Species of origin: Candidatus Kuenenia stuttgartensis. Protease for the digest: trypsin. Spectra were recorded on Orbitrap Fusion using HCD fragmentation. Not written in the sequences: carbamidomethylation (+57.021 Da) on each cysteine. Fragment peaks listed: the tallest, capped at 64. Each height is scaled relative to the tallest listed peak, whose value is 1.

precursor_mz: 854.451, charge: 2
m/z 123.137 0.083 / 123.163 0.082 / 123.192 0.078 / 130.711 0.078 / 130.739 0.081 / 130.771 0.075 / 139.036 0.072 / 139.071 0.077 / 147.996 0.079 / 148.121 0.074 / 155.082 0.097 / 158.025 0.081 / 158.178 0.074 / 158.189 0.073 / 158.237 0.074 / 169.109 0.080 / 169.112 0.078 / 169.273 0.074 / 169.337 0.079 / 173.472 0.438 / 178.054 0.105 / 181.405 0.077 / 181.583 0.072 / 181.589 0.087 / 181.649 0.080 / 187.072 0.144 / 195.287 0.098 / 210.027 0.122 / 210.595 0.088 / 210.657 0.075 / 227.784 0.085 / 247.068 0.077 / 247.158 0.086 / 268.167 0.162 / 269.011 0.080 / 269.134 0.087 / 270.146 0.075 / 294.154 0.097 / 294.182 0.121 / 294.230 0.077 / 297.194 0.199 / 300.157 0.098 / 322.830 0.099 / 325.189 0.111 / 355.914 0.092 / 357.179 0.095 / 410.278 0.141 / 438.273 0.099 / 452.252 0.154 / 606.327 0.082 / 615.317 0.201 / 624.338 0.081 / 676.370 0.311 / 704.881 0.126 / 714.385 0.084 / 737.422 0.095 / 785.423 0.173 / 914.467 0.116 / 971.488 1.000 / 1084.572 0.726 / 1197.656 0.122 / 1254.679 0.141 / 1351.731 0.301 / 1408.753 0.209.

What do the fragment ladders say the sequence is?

The 2+ precursor ion, m/z 854.451, has neutral mass 1706.887 Da.

y series, C-terminal residue first, counted from water plus a proton (19.018):
y2 294.182: +275.164 = perhaps F + K (order unknown)
y4 452.252: +158.070 = perhaps A + S, or G + T (order unknown)
y5 615.317: +163.065 = Y
y6 714.385: +99.068 = V
y7 785.423: +71.038 = A
y8 914.467: +129.044 = E
y9 971.488: +57.021 = G
y10 1084.572: +113.084 = L/I
y11 1197.656: +113.084 = L/I
y12 1254.679: +57.023 = G
y13 1351.731: +97.052 = P
y14 1408.753: +57.022 = G
Delta mass, final y ion to intact peptide (MH+): 299.14 = an unread stretch

b ladder from the N-terminus, baseline proton = 1.007:
b? 187.072: +186.065 = perhaps W, or A + D, or E + G (order unknown)
b? 300.157: +113.085 = L/I
b? 357.179: +57.022 = G
b? 624.338: +267.159 = an unread stretch
b? 737.422: +113.084 = L/I

Sequence with mass gaps: <gap 186.065>LGPGLLGEAVY<gap 158.070><gap 275.164>. L = Leu or Ile.

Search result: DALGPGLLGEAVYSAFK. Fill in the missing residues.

Gap 186.065 -> DA (186.064)
Gap 158.070 -> SA (158.069)
Gap 275.164 -> FK (275.163)
The whole peptide comes to 1706.888 Da, against 1706.887 measured.

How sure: secure, 99%
Assigned peaks: 294.18 y2 +FK, 452.25 y4 +SA, 615.32 y5 +Y, 714.39 y6 +V, 785.42 y7 +A, 914.47 y8 +E, 971.49 y9 +G, 1084.57 y10 +L, 1197.66 y11 +L, 1254.68 y12 +G, 1351.73 y13 +P, 676.37 y13++, 1408.75 y14 +G, 704.88 y14++, 187.07 b2 +DA, 300.16 b3 +L, 357.18 b4 +G, 624.34 b7 +PGL, 737.42 b8 +L, 606.33 b7-H2O, 155.08 internal GP, 268.17 internal LGP, 325.19 internal LGPG, 438.27 internal PGLLG